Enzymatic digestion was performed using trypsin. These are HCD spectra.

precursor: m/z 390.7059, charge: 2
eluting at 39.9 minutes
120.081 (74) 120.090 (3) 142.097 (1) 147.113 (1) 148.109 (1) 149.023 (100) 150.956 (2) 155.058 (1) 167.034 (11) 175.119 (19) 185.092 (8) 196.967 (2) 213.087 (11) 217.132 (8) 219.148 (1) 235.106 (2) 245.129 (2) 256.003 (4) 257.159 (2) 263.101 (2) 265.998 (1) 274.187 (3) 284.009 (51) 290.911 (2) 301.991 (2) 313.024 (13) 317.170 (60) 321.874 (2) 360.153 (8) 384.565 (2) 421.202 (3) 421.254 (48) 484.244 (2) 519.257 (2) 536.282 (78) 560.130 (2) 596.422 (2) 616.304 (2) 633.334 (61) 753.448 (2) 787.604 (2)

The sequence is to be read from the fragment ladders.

Converting the precursor at m/z 390.7059 (2+) to neutral mass gives 779.397 Da.

y fragments, read from the C-terminus, starting with one water and one proton (19.018):
y1 175.119: +156.101 = R
y2 274.187: +99.068 = V
y3 421.254: +147.067 = F
y4 536.282: +115.028 = D
y5 633.334: +97.052 = P
The last y ion falls 147.07 short of MH+, which corresponds to F

b series (read from the N-terminus; start 1.007, a proton):
b2 245.129: +244.122 = a gap (could be F + P, or L/I + M, in either order)
b3 360.153: +115.024 = D
End of the b ladder to MH+ - H2O: 402.24 = a gap of unknown composition

We match the spectrum to FPDFVR, calculated mass 779.397 Da.

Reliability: 99%
What each peak is:
120.08 → Imm-F
175.12 → y1
185.09 → PD-CO internal
213.09 → PD internal
217.13 → a2
235.11 → DF-CO internal
245.13 → b2
257.16 → y2-NH3
263.10 → DF internal
274.19 → y2
317.17 → y5^2
360.15 → b3
421.25 → y3
519.26 → y4-NH3
536.28 → y4
616.30 → y5-NH3
633.33 → y5